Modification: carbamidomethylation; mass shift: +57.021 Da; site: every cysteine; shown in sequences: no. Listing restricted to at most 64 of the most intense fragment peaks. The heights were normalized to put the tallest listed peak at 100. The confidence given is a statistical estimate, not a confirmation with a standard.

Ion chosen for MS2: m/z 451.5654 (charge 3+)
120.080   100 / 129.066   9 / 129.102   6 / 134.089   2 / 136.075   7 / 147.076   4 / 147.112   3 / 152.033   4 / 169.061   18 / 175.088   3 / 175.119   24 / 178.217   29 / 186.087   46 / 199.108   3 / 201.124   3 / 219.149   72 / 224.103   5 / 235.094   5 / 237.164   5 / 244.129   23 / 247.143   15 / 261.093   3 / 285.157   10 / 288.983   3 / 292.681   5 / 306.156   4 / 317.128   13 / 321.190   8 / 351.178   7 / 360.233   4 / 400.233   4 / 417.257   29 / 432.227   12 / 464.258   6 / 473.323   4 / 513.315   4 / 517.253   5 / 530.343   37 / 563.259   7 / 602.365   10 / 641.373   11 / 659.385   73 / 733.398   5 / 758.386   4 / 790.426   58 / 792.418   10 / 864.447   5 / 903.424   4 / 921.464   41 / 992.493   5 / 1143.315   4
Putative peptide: FVGQMMEIK[GG]R (99%)
PTMs: a diglycine remnant of ubiquitin on K9; Elemental formula: C58H97N17O16S2; Backbone bonds with an ion: 7 of 9; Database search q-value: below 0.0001; Protein: Protein BEX4 (BEX4, Q9NWD9); Location: 83-92; Protein's organism: Homo sapiens; Neutral mass: 1351.674 Da; Order not fixed by the main ion series: F1-V2, G3-Q4
Fragment annotation: 120.080 is Imm-F, 175.119 is y(1), 186.087 is GQ internal, 219.149 is a(2), 247.143 is b(2), 261.093 is ME internal, 285.157 is VGQ internal, 317.128 is GQM internal, 321.190 is y(4)-H2O^2+, 400.233 is y(2)-NH3, 417.257 is y(2), 432.227 is b(4), 513.315 is y(3)-NH3, 530.343 is y(3), 563.259 is b(5), 641.373 is y(4)-H2O, 659.385 is y(4), 790.426 is y(5), 921.464 is y(6)

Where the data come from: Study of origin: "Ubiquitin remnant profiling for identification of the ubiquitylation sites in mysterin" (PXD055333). Derived from Homo sapiens. Protease used: trypsin. Instrument = Orbitrap Fusion Lumos; fragmentation = HCD.